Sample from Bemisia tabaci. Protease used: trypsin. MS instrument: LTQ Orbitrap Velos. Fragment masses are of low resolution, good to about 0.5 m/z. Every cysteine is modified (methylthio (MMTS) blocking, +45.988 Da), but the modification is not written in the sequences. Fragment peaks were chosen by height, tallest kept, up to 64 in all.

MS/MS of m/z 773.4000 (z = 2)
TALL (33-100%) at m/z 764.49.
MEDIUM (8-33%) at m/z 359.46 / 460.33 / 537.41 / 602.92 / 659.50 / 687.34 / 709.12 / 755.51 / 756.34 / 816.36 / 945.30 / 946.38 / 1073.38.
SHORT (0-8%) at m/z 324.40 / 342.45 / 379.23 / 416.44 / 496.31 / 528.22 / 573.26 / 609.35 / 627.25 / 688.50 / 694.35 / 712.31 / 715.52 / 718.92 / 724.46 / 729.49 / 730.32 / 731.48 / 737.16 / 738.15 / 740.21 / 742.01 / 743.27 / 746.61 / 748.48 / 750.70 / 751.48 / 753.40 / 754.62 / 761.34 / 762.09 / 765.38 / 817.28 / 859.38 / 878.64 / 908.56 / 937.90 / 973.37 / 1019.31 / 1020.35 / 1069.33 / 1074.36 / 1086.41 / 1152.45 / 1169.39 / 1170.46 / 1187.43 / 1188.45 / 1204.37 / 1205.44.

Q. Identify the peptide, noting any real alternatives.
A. EVLMKEENITPSR
Confidence: secure, 99%

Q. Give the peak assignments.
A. 460.33 [y4], 687.34 [y6 +NI], 816.36 [y7 +E], 945.30 [y8 +E], 1073.38 [y9 +K], 537.41 [y9++], 602.92 [y10++ +M], 659.50 [y11++ +L], 709.12 [y12++ +V], 730.32 [b6], 859.38 [b7 +E], 973.37 [b8 +N], 1086.41 [b9 +I], 712.31 [b6-H2O], 764.49 [prec-H2O++], 688.50 [y6 iso1], 731.48 [b6 iso1], 817.28 [y7 iso1], 946.38 [y8 iso1], 1074.36 [y9 iso1]

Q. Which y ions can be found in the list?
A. y4, y6, y7, y8, y9, y10, y11 and y12.

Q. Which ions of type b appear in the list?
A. b6, b7, b8 and b9.